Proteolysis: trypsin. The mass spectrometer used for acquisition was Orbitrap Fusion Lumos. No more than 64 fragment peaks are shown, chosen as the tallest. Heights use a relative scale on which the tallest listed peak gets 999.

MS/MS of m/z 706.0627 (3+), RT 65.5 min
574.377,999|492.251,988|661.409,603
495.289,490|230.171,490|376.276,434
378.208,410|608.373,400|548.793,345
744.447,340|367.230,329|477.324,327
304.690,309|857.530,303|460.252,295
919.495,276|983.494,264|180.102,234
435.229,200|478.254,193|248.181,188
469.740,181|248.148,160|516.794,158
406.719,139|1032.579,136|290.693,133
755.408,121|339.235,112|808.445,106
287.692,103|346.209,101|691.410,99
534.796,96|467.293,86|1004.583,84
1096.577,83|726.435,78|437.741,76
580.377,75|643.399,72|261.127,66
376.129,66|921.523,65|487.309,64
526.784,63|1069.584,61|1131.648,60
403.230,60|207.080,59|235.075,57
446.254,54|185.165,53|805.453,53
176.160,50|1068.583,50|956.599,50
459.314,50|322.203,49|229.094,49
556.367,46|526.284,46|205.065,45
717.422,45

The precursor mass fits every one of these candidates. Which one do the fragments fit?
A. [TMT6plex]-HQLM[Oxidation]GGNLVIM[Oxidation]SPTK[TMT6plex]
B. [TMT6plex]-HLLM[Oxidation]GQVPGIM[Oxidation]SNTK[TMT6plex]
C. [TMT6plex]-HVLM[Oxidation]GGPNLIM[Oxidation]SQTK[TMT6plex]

Best fit: A
Matched b and y fragment ions: 20 for A, 3 for B and 4 for C.

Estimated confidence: confident, 99%
Ion assignments:
internal M[Oxidation]G	205.065
internal M[Oxidation]S-CO	207.080
internal GGN	229.094
intact tag	230.171
internal M[Oxidation]S	235.075
b2^2	248.148
internal LM[Oxidation]	261.127
y3^2	287.692
b3^2	304.690
y4-H2O^2	322.203
a1	339.235
b1	367.230
internal M[Oxidation]GGN	376.129
y1	376.276
b4^2	378.208
b5^2	406.719
b6^2	435.229
y2-H2O	459.314
a2	467.293
y2	477.324
b7^2	492.251
b2	495.289
b8^2	548.793
y3-H2O	556.367
y3	574.377
a3	580.377
b3	608.373
y4-H2O	643.399
y4	661.409
b4-CH4SO	691.410
y5-CH4SO	744.447
b4	755.408
b6-CH4SO	805.453
y5	808.445
y6-CH4SO	857.530
b7-CH4SO	919.495
y6	921.523
y7-CH4SO	956.599
b7	983.494
b8-CH4SO	1032.579
a8	1068.583
a8 M+1	1069.584
b8	1096.577
b9-CH4SO	1131.648